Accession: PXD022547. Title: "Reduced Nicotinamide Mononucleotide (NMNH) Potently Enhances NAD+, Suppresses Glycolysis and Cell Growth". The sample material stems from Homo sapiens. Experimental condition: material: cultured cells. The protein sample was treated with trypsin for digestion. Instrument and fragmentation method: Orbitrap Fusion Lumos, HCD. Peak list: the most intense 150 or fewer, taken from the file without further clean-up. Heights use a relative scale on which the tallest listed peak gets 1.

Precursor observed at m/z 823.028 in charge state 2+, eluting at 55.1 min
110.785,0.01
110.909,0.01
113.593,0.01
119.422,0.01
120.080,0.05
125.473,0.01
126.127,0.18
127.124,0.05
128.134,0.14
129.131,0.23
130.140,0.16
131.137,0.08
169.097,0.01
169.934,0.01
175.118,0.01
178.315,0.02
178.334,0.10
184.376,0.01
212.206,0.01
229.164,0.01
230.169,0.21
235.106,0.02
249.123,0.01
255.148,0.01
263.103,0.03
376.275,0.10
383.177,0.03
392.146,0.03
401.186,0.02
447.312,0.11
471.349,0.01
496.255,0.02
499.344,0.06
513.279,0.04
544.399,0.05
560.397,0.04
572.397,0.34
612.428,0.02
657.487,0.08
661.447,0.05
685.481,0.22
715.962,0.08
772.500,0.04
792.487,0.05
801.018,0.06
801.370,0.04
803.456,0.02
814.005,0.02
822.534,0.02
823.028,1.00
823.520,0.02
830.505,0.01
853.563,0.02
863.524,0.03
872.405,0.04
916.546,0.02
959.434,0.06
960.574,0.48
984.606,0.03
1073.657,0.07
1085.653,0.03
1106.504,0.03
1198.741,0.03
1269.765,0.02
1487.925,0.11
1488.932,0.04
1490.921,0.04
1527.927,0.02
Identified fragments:
| m/z | ion |
|---|---|
| 376.28 | y1 +K[TMT6plex] |
| 447.31 | y2 +A |
| 560.40 | y3 +I |
| 661.45 | y4 +T |
| 792.49 | y5 +M |
| 863.52 | y6 +A |
| 960.57 | y7 +P |
| 1073.66 | y8 +I |
| 715.96 | y9++ +K[TMT6plex] |
| 772.50 | y10++ +L |
| 572.40 | b3 +TLK[TMT6plex] |
| 685.48 | b4 +I |
| 853.56 | b6 +PA |
| 984.61 | b7 +M |
| 1085.65 | b8 +T |
| 1198.74 | b9 +I |
| 1269.77 | b10 +A |
| 544.40 | a3 |
| 657.49 | a4 |
| 823.03 | parent++ |
| 169.10 | int. PA |
| 401.19 | int. PAMT |
| 471.35 | int. LK[TMT6plex] |
| 230.17 | intact tag |
| 126.13 | tag reporter |
| 127.12 | tag reporter |
| 128.13 | tag reporter |
| 129.13 | tag reporter |
| 130.14 | tag reporter |
| 131.14 | tag reporter |
Putative peptide: TLK[TMT6plex]IPAMTIAK[TMT6plex]
Certainty: near certain
Modified residues: a TMT 6/10/11-plex tag on K3 and a TMT 6/10/11-plex tag on K11
Formula: C70[13C]8H139N15[15N]2O18S
Theoretical neutral mass: 1644.0414 Da
Matched intensity: 79%
From protein: 60 kDa heat shock protein, mitochondrial (HSPD1, P10809)
Residues: 471-481
Taxon: Homo sapiens
Precursor neutral mass: 1644.041 Da